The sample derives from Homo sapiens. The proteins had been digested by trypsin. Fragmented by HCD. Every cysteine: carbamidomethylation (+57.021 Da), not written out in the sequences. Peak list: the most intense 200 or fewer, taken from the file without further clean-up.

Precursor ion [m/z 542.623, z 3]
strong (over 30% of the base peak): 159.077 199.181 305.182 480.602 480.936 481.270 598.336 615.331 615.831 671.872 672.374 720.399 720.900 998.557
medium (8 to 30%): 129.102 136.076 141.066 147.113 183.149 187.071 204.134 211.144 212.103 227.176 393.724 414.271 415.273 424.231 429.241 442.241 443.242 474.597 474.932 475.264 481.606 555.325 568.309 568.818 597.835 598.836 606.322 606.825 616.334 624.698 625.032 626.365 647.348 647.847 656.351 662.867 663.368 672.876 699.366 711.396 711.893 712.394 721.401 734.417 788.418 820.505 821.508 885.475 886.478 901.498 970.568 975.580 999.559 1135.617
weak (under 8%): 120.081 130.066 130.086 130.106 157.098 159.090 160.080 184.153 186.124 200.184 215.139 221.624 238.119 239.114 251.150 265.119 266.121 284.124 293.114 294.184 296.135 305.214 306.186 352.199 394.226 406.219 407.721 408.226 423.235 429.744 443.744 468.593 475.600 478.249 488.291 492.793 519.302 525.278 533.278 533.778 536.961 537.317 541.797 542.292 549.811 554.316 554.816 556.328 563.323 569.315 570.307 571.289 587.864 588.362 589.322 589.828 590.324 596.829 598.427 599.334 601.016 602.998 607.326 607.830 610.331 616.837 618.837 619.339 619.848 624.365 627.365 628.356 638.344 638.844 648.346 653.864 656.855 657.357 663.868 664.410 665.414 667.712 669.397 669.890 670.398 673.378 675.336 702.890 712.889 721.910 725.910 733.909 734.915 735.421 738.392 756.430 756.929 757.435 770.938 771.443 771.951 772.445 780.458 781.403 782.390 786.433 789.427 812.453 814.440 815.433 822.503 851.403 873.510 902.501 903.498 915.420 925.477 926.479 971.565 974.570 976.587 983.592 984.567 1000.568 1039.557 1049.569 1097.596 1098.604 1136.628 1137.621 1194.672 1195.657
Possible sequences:
#1 DAPLFRNWAIHTGK, probability 99%
Modified residues: none
Formula: C75H112N22O19
Theoretical neutral mass: 1624.8474 Da
Explained intensity: 57%
Source protein: Interferon regulatory factor 2 (IRF2, P14316)
Residues: 51-64
Fragment assignments:
147.113 → y1
204.134 → y2
305.182 → y3
442.241 → y4
221.624 → y4(2+)
555.325 → y5
626.365 → y6
615.331 → y10(2+)
671.872 → y11(2+)
720.399 → y12(2+)
480.602 → y12(3+)
187.071 → b2
284.124 → b3
129.102 → y1-H2O
130.086 → y1-NH3
186.124 → y2-H2O
424.231 → y4-H2O
537.317 → y5-H2O
533.278 → y9-NH3(2+)
606.322 → y10-H2O(2+)
662.867 → y11-H2O(2+)
711.396 → y12-H2O(2+)
159.077 → a2
183.149 → int(PL-CO)
211.144 → int(PL)
239.114 → int(HT)
251.150 → int(IH)
296.135 → int(HTG)
352.199 → int(IHT)
423.235 → int(AIHT)
628.356 → int(PLFRN)
814.440 → int(PLFRNW)
120.081 → imm. F
159.090 → imm. W
130.106 → y1-H2O iso1
160.080 → a2 iso1
184.153 → int(PL-CO) iso1
306.186 → y3 iso1
443.242 → y4 iso1
480.936 → y12(3+) iso1
481.270 → y12(3+) iso2
481.606 → y12(3+) iso3
533.778 → y9-NH3(2+) iso1
556.328 → y5 iso1
606.825 → y10-H2O(2+) iso1
607.326 → y10-H2O(2+) iso2
607.830 → y10-H2O(2+) iso3
615.831 → y10(2+) iso1
616.334 → y10(2+) iso2
616.837 → y10(2+) iso3
627.365 → y6 iso1
663.368 → y11-H2O(2+) iso1
663.868 → y11-H2O(2+) iso2
672.374 → y11(2+) iso1
672.876 → y11(2+) iso2
673.378 → y11(2+) iso3
711.893 → y12-H2O(2+) iso1
712.394 → y12-H2O(2+) iso2
720.900 → y12(2+) iso1
721.401 → y12(2+) iso2